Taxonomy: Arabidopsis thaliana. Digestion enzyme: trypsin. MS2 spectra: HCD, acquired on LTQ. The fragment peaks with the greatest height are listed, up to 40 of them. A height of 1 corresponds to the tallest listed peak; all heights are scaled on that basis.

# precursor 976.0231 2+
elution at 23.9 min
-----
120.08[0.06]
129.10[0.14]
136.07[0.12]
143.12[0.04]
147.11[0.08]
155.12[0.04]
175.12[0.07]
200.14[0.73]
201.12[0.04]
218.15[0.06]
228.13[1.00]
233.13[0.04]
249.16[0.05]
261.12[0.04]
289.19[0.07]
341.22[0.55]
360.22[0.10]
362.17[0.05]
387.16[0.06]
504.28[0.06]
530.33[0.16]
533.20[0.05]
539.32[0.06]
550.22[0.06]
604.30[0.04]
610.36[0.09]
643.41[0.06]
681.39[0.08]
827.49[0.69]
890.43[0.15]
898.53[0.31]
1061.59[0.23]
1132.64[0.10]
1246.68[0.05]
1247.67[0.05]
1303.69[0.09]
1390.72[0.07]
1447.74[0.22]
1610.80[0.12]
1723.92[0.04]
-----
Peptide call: [Carbamidomethyl]-AVLYGSGNAYAPSLGLAAAK, 0.75
Measured neutral mass: 1950.032 Da
Interpreted peaks:
ion	m/z
y1	147.11
y2	218.15
y3	289.19
y4	360.22
y6	530.33
y7	643.41
y9	827.49
y10	898.53
y11	1061.59
y12	1132.64
y13	1246.68
y14	1303.69
y15	1390.72
y16	1447.74
y17	1610.80
y18	1723.92
b2	228.13
b3	341.22
b4	504.28
b9	890.43
y1-H2O	129.10
y2-NH3	201.12
a2	200.14
internal PSLGLA	539.32
immonium Y	136.07